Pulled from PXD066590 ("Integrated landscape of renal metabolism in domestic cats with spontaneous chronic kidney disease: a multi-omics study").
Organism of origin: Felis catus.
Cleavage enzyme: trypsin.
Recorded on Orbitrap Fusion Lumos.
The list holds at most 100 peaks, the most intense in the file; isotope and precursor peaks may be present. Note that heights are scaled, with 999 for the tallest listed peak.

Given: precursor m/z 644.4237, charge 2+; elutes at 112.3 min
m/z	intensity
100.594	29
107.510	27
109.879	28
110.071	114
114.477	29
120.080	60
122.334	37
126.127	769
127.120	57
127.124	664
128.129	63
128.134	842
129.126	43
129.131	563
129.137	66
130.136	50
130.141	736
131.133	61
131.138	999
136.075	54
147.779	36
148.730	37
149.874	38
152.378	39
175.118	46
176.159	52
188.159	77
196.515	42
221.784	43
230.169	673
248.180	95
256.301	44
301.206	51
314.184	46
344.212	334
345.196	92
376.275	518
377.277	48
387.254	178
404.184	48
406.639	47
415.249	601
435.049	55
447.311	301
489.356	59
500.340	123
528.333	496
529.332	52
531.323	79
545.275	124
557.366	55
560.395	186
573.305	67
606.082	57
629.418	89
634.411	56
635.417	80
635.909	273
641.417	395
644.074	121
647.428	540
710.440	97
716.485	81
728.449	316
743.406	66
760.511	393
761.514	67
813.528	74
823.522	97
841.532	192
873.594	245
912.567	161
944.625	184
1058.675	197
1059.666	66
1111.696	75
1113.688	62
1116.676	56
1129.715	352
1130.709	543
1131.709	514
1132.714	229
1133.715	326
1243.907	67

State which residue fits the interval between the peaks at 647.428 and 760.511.
A gap of 113.083 fits leucine or isoleucine (L/I), residue mass 113.084.

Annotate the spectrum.
- reporter ion, 131.138
- reporter ion, 128.134
- reporter ion, 126.127
- reporter ion, 130.141
- intact tag, 230.169
- reporter ion, 127.124
- b2+, 415.249
- reporter ion, 129.131
- y4+, 647.428
- y1+, 376.275
- b3+, 528.333
- b4+, 641.417
- y5+, 760.511
- b1+, 344.212
- b5+, 728.449
- y2+, 447.311
- precursor-NH3++, 635.909
- y6+, 873.594
- b6+, 841.532
- y3+, 560.395
- y7+, 944.625
- a2+, 387.254
- b7+, 912.567
- a3+, 500.340
- b6-H2O+, 823.522
- b5-H2O+, 710.440
- y4-H2O+, 629.418
- precursor-H2O++, 635.417
- y5+ M+1, 761.514
- reporter ion, 129.137
- reporter ion, 128.129
- reporter ion, 131.133
- reporter ion, 127.120
- b3+ M+1, 529.332
- reporter ion, 130.136
- y1+ M+1, 377.277
- reporter ion, 129.126

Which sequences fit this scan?
[TMT6plex]-NALLSLAK[TMT6plex]
Chance of being right: 99%

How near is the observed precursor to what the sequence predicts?
m/z calculated: 644.4237. Resulting error: +0.1 ppm.

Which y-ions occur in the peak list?
y1, y2, y3, y4, y5, y6 and y7.